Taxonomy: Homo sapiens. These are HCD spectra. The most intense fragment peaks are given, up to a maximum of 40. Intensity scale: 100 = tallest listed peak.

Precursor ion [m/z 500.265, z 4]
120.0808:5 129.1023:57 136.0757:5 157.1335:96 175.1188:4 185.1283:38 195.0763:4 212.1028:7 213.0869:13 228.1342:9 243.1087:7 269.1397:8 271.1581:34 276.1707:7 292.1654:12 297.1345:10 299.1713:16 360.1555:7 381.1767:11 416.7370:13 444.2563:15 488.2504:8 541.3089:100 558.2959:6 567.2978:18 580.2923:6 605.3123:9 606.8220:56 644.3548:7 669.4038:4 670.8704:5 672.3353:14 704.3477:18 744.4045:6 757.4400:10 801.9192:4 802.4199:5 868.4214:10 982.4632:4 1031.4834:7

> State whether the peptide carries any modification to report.
No, none.

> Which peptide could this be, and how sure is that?
ALNPDFKPPADYKPPATR [99%]

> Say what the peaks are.
y1 at 175.1188; y4 at 444.2563; y5 at 541.3089; y5++ at 271.1581; y6 at 669.4038; y7++ at 416.7370; y10++ at 558.2959; y11++ at 606.8220; y12++ at 670.8704; y13++ at 744.4045; y14++ at 801.9192; y15+++ at 567.2978; y16+++ at 605.3123; b2 at 185.1283; b3 at 299.1713; a2 at 157.1335; int(NP) at 212.1028; int(PD) at 213.0869; int(LN) at 228.1342; int(FK) at 276.1707; int(YK) at 292.1654; int(PDF) at 360.1555; int(PPAD) at 381.1767; int(PDFK) at 488.2504; int(PPADYK) at 672.3353; F immonium at 120.0808; Y immonium at 136.0757; y14++ M+1 at 802.4199